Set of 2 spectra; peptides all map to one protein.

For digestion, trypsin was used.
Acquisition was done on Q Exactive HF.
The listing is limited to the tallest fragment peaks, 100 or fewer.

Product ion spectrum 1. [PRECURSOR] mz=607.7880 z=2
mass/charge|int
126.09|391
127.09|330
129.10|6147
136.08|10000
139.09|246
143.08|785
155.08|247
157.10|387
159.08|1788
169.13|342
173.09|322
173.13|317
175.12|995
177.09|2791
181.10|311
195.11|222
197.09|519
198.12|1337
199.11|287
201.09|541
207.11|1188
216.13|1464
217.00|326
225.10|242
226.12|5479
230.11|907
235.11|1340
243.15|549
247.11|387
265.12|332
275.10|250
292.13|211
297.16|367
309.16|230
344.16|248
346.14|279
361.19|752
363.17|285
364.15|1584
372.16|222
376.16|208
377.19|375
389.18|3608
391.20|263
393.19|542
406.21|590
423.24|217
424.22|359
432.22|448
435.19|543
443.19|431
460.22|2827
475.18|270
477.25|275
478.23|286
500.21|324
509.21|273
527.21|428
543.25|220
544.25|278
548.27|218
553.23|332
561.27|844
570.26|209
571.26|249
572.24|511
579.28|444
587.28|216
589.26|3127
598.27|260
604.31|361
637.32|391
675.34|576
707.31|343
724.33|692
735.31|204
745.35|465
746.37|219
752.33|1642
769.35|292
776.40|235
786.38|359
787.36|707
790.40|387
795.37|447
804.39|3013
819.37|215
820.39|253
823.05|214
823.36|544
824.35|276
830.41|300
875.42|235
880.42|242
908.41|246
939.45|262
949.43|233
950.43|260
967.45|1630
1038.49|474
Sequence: SKPQYAEYAAS
ID confidence: firm
Fragment assignments:
136.08,immonium Y
159.08,y2-H2O
177.09,y2
198.12,b2-H2O
199.11,b2-NH3
216.13,b2
230.11,y3-H2O
346.14,internal YAE-H2O
363.17,internal QYA
364.15,internal YAE
389.18,internal PQY
423.24,b4-H2O
424.22,b4-NH3
435.19,internal AEYA
460.22,internal PQYA
527.21,internal YAEY
587.28,b5-NH3
589.26,internal PQYAE
604.31,b5
675.34,b6
752.33,internal PQYAEY
786.38,b7-H2O
787.36,b7-NH3
804.39,b7
939.45,a8
949.43,b8-H2O
950.43,b8-NH3
967.45,b8
1038.49,b9

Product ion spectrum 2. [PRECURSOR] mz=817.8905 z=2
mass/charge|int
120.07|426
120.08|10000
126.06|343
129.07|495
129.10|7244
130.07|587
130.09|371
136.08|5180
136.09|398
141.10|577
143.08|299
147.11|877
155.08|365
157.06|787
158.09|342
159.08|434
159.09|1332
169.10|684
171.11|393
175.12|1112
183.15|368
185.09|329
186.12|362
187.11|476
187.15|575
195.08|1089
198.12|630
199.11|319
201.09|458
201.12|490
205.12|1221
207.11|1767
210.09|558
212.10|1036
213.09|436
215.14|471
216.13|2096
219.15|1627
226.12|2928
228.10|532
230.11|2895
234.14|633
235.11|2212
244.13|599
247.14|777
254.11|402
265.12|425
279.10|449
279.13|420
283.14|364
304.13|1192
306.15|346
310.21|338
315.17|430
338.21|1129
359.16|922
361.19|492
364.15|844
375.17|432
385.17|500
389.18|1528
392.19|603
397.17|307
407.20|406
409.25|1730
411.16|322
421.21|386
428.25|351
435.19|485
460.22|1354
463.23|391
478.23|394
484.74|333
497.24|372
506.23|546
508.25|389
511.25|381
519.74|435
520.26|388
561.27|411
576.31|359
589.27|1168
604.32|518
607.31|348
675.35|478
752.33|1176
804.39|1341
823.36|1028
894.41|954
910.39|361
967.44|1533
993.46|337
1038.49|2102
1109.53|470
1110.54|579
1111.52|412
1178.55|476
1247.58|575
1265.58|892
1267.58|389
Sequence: SKPQYAEYAASSFVS
ID confidence: firm
Fragment assignments:
120.08,immonium F
136.08,immonium Y
187.11,y2-H2O
198.12,b2-H2O
199.11,b2-NH3
205.12,y2
212.10,internal AAS-H2O
216.13,b2
230.11,internal AAS
364.15,internal YAE
389.18,internal PQY
421.21,y4-H2O
435.19,internal AEYA
460.22,internal PQYA
508.25,y5-H2O
519.74,b9 2+
576.31,a5
589.27,internal PQYAE
604.32,b5
675.35,b6
752.33,internal PQYAEY
804.39,b7
967.44,b8
1038.49,b9
1109.53,b10
1110.54,b10 13C
1178.55,b11-H2O
1265.58,b12-H2O

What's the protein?
Exo-beta-1,3-glucanase Exg0 (AFUA_1G14450, E9R226, Aspergillus fumigatus).

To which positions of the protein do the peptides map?
SKPQYAEYAAS (569-579), SKPQYAEYAASSFVS (569-583).

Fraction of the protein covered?
Coverage 2% (15/947 residues).